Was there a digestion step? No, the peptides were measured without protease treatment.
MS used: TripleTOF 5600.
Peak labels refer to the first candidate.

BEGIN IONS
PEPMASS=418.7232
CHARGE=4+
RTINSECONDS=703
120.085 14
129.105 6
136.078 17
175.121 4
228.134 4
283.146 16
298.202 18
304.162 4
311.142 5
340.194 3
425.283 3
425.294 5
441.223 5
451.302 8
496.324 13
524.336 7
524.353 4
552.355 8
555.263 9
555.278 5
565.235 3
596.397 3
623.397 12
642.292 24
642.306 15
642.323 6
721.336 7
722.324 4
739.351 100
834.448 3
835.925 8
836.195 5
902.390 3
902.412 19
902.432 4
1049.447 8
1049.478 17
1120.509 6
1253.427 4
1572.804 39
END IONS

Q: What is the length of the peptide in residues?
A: Residues: 14.

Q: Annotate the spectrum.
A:
imm. Y	136.078
y1	175.121
int. NI	228.134
int. FY-CO	283.146
y2	304.162
int. FY	311.142
y3	441.223
a5	524.353
b5	552.355
y4	555.263
int. PSNHE	565.235
b6	623.397
y5	642.292
y6-H2O	721.336
y6-NH3	722.324
y6	739.351
y7	902.412
y8	1049.478
y9	1120.509
y13	1572.804

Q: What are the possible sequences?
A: VPKNIAFYPSNHER
Posterior probability: 99%
Other contenders: none

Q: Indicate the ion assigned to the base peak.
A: Peak m/z 739.351 -> y6: the last 6 residues (PSNHER), charge 1+.